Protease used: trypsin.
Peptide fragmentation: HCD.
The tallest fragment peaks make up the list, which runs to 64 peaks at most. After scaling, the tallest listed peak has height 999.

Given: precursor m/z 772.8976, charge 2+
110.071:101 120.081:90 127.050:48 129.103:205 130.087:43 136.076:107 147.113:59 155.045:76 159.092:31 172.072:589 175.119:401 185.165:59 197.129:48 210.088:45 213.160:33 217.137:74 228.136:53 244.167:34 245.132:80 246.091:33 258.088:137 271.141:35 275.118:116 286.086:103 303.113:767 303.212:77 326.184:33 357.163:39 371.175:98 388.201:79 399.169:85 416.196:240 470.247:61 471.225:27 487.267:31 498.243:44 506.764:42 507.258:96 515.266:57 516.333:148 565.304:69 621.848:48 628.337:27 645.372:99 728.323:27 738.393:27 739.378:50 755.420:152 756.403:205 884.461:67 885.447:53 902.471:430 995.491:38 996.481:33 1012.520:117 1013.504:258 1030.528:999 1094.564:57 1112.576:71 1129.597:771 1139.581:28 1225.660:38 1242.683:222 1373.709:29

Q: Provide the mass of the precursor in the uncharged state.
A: Taking the proton mass 1.00728 off the m/z and then multiplying by 2 gives 1543.781 Da.

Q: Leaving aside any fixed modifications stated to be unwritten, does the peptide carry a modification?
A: No, nothing to report.

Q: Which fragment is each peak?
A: 175.119 -> y1; 303.212 -> y2; 645.372 -> y5; 902.471 -> y7; 1030.528 -> y8; 1129.597 -> y9; 565.304 -> y9^2+; 1242.683 -> y10; 621.848 -> y10^2+; 172.072 -> b2; 303.113 -> b3; 416.196 -> b4; 515.266 -> b5; 628.337 -> y5-NH3; 755.420 -> y6-H2O; 756.403 -> y6-NH3; 884.461 -> y7-H2O; 885.447 -> y7-NH3; 1012.520 -> y8-H2O; 1013.504 -> y8-NH3; 506.764 -> y8-H2O^2+; 507.258 -> y8-NH3^2+; 1112.576 -> y9-NH3; 1225.660 -> y10-NH3; 155.045 -> b2-NH3; 286.086 -> b3-NH3; 399.169 -> b4-NH3; 498.243 -> b5-NH3; 275.118 -> a3; 388.201 -> a4; 487.267 -> a5; 185.165 -> int(LV-CO); 213.160 -> int(LV); 217.137 -> int(ML-CO); 228.136 -> int(VQ); 245.132 -> int(ML); 246.091 -> int(NM)

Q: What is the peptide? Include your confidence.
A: GNMLVQEQENVKR
Confidence in the match: 99%

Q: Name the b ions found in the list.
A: b2, b3, b4 and b5.

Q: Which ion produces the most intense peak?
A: The signal at m/z 1030.528 is annotated y8: the last 8 residues (QEQENVKR), charge 1+.

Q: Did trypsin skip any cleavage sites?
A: 1, C-terminal to K12.

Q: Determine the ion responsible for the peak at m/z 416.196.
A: mz=416.196; ion=b4; description=the first 4 residues (GNML), charge 1+